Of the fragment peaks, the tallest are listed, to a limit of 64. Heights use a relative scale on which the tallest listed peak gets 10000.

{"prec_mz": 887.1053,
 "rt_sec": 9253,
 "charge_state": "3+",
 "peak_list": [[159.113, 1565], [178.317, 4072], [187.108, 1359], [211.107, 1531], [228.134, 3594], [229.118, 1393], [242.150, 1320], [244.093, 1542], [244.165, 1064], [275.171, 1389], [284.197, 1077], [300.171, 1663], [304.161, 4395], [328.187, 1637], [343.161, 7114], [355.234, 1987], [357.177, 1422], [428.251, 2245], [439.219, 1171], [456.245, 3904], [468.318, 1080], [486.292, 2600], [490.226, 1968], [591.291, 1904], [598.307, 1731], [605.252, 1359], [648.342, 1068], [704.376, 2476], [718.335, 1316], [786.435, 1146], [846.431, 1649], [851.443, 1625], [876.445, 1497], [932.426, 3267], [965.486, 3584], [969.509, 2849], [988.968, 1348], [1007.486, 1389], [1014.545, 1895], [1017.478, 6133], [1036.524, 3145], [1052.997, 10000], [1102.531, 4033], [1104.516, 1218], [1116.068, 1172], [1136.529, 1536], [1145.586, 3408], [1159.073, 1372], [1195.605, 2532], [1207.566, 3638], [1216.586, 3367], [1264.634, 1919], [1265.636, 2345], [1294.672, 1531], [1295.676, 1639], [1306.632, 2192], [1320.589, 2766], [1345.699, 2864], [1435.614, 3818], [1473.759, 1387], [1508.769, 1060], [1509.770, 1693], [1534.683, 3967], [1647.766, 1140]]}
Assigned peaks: 304.161 is y2 +ER, 490.226 is y4 +AD, 605.252 is y5 +D, 718.335 is y6 +L, 846.431 is y7 +K, 1104.516 is y9 +EE, 1320.589 is y11 +SE, 1435.614 is y12 +D, 1534.683 is y13 +V, 1647.766 is y14 +I, 932.426 is y16++ +SE, 988.968 is y17++ +L, 1017.478 is y18++ +G, 1052.997 is y19++ +A, 1102.531 is y20++ +V, 1159.073 is y21++ +L, 1216.586 is y22++ +D, 228.134 is b2 +VQ, 343.161 is b3 +D, 456.245 is b4 +L, 211.107 is b2-NH3, 439.219 is b4-NH3, 428.251 is a4, 229.118 is internal-DL, 242.150 is internal-AGL, 244.093 is internal-QD, 284.197 is internal-LVA, 328.187 is internal-DLV, 357.177 is internal-QDL
First choice: VQDLVAGLSEIVDSEEEKLDADER
Confidence in the match: almost certain
Alternatives: none close
Explained intensity: 54%
Bonds covered: 17 of 23
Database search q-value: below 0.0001

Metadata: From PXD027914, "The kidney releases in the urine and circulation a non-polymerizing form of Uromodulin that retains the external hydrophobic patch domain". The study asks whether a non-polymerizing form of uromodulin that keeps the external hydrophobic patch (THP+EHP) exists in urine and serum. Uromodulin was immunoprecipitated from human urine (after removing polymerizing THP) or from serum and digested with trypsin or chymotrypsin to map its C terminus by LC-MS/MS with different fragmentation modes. Sample conditions: organism: Homo sapiens; method: Orbitrap Fusion Lumos, trypsin digest, EThcD. Protease used: trypsin. Fragmentation used: HCD.